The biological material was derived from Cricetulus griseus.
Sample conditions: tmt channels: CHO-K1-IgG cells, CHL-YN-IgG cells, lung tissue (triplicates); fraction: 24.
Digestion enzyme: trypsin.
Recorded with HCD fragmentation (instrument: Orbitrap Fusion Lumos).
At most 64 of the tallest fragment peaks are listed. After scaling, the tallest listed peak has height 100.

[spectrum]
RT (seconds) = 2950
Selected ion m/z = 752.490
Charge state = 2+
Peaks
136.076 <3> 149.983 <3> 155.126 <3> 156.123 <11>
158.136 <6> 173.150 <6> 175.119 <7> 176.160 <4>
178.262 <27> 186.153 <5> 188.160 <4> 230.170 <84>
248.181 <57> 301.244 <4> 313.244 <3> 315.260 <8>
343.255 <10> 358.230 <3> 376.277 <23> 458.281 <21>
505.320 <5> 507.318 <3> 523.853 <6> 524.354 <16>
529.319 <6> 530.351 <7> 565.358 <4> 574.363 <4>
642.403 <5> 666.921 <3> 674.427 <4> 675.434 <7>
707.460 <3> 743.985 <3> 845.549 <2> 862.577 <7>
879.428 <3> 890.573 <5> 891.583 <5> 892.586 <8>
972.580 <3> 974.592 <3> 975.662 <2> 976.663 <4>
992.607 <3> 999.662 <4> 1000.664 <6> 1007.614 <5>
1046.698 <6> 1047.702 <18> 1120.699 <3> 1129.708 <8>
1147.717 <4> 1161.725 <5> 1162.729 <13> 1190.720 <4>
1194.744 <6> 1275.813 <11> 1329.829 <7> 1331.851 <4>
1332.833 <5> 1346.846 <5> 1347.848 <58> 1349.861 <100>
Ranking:
  (tmt)-IDALK(tmt)EK(tmt) [70%]
  (tmt)-LDALK(tmt)EK(tmt) [30%]
Observed mass: 1502.965 Da
Labelled peaks, assuming the first: [(230.170, "cleaved tag"), (315.260, "a1"), (343.255, "b1"), (376.277, "y1"), (458.281, "b2"), (505.320, "y2"), (523.853, "y5++"), (529.319, "b3"), (642.403, "b4"), (845.549, "y3-NH3"), (862.577, "y3"), (975.662, "y4"), (999.662, "b5"), (1046.698, "y5"), (1161.725, "y6")]